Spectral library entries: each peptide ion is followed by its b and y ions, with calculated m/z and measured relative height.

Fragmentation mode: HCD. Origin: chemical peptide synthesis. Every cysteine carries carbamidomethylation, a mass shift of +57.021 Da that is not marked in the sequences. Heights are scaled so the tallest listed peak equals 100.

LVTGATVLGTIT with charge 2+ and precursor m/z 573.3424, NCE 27
m/z: 120.066, y: 90, id: y1
m/z: 213.160, y: 100, id: b2
m/z: 233.150, y: 63, id: y2
m/z: 314.207, y: 16, id: b3
m/z: 371.229, y: 6, id: b4
m/z: 391.219, y: 11, id: y4
m/z: 442.266, y: 19, id: b5
m/z: 504.303, y: 27, id: y5
m/z: 543.314, y: 41, id: b6
m/z: 603.371, y: 10, id: y6
m/z: 642.382, y: 47, id: b7
m/z: 704.419, y: 5, id: y7
m/z: 755.466, y: 34, id: b8
m/z: 812.488, y: 30, id: b9
m/z: 913.535, y: 43, id: b10
m/z: 933.525, y: 10, id: y10

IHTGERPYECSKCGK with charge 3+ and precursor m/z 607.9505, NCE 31
m/z: 147.113, y: 2, id: y1
m/z: 204.134, y: 5, id: y2
m/z: 251.150, y: 50, id: b2
m/z: 347.685, y: 1, id: b6++
m/z: 352.198, y: 4, id: b3
m/z: 364.165, y: 11, id: y3
m/z: 370.165, y: 1, id: y6++
m/z: 492.260, y: 1, id: y4
m/z: 516.218, y: 1, id: y8++
m/z: 538.262, y: 1, id: b5
m/z: 579.292, y: 1, id: y5
m/z: 642.795, y: 3, id: y10++
m/z: 665.796, y: 1, id: b11++
m/z: 707.316, y: 1, id: y11++
m/z: 729.843, y: 1, id: b12++
m/z: 735.827, y: 21, id: y12++
m/z: 739.323, y: 2, id: y6
m/z: 786.351, y: 100, id: y13++
m/z: 809.859, y: 1, id: b13++
m/z: 838.369, y: 2, id: b14++
m/z: 854.880, y: 6, id: y14++
m/z: 868.365, y: 1, id: y7
m/z: 1128.481, y: 2, id: y9

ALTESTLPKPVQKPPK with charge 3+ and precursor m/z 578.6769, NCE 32
m/z: 147.113, y: 13, id: y1
m/z: 185.128, y: 40, id: b2
m/z: 244.166, y: 17, id: y2
m/z: 286.176, y: 8, id: b3
m/z: 341.218, y: 86, id: y3
m/z: 397.250, y: 17, id: y7++
m/z: 469.313, y: 6, id: y4
m/z: 509.824, y: 26, id: y9++
m/z: 566.366, y: 10, id: y10++
m/z: 597.372, y: 2, id: y5
m/z: 616.890, y: 13, id: y11++
m/z: 660.406, y: 54, id: y12++
m/z: 724.927, y: 30, id: y13++
m/z: 775.451, y: 100, id: y14++
m/z: 793.493, y: 44, id: y7
m/z: 921.588, y: 3, id: y8
m/z: 1018.641, y: 52, id: y9

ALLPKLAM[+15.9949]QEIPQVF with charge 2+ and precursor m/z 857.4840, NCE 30
m/z: 166.086, y: 5, id: y1
m/z: 185.128, y: 11, id: b2
m/z: 265.155, y: 9, id: y2
m/z: 298.213, y: 7, id: b3
m/z: 393.213, y: 5, id: y3
m/z: 490.266, y: 100, id: y4
m/z: 491.791, y: 1, id: b9++
m/z: 523.360, y: 2, id: b5
m/z: 556.313, y: 10, id: b10++
m/z: 603.350, y: 3, id: y5
m/z: 612.855, y: 2, id: b11++
m/z: 636.444, y: 6, id: b6
m/z: 661.381, y: 2, id: b12++
m/z: 707.481, y: 5, id: b7
m/z: 774.945, y: 1, id: b14++
m/z: 854.517, y: 4, id: b8
m/z: 982.575, y: 4, id: b9
m/z: 1111.618, y: 20, id: b10
m/z: 1224.702, y: 57, id: b11
m/z: 1416.755, y: 2, id: y12
m/z: 1449.813, y: 2, id: b13

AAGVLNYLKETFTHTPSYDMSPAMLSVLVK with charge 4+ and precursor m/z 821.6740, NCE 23
m/z: 143.081, y: 2, id: b2
m/z: 147.113, y: 6, id: y1
m/z: 200.103, y: 1, id: b3
m/z: 246.181, y: 2, id: y2
m/z: 299.171, y: 6, id: b4
m/z: 359.265, y: 2, id: y3
m/z: 395.249, y: 1, id: y7++
m/z: 412.255, y: 2, id: b5
m/z: 458.334, y: 2, id: y4
m/z: 479.294, y: 100, id: y9++
m/z: 522.810, y: 17, id: y10++
m/z: 526.298, y: 1, id: b6
m/z: 545.366, y: 9, id: y5
m/z: 658.450, y: 10, id: y6
m/z: 703.681, y: 8, id: b19+++
m/z: 747.361, y: 2, id: b20+++
m/z: 773.407, y: 2, id: b14++
m/z: 776.372, y: 11, id: b21+++
m/z: 789.490, y: 13, id: y7
m/z: 860.527, y: 10, id: y8
m/z: 942.787, y: 2, id: b26+++
m/z: 957.580, y: 39, id: y9
m/z: 997.505, y: 3, id: b18++
m/z: 1044.612, y: 5, id: y10
m/z: 1055.018, y: 24, id: b19++
m/z: 1120.538, y: 15, id: b20++
m/z: 1164.054, y: 25, id: b21++
m/z: 1248.099, y: 4, id: b23++